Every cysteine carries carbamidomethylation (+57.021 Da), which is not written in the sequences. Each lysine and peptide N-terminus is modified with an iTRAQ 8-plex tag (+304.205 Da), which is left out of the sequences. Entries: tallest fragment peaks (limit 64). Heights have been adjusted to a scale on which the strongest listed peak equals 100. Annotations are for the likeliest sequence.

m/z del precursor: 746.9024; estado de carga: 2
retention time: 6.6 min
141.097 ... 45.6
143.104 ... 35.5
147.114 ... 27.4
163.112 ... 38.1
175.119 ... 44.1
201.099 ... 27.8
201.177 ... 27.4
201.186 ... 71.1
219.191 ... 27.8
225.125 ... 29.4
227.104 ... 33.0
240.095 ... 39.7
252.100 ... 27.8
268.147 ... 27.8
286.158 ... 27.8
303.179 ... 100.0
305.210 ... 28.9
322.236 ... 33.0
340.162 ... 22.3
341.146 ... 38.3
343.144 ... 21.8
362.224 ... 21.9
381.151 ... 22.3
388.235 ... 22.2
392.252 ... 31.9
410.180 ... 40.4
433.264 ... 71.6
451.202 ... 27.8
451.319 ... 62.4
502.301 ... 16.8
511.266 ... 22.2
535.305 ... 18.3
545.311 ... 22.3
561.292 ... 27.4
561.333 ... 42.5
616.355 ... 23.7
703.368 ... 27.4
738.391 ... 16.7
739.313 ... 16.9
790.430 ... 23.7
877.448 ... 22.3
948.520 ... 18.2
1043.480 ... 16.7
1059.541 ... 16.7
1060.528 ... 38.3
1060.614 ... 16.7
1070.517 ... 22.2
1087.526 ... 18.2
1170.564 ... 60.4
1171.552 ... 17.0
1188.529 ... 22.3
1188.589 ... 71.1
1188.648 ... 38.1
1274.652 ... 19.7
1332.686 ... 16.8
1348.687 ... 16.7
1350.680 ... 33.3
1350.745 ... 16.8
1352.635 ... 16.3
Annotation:
y1	175.119
y2	303.179
y4	545.311
y6	703.368
y9	1060.528
b1	433.264
b2	561.333
b4	790.430
b6	948.520
precursor-NH3++	738.391
whole tag	305.210
Hits:
#1 QQTQSALEQR (almost certain, 99%)
Mods: only the fixed ones; Molecular formula: C54[13C]7H105N20[15N]O22; Theoretical neutral mass: 1491.7948 Da; Precursor mass error: -3.1 ppm; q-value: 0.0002; Taxon: Rattus norvegicus; Precursor neutral mass: 1491.790 Da; Order not fixed by the main ion series: T3-Q4, S5-A6, L7-E8

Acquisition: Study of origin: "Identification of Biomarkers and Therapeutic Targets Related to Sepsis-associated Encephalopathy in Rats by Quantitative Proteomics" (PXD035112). Species of origin: Rattus norvegicus. Recorded for this sample: strain: Sprague-Dawley; material: whole brain tissue; time: 24 h after surgery; mixed groups: cecal ligation and puncture sepsis and sham surgery. The digestion used trypsin. The experiment used TripleTOF 5600 as its mass spectrometer.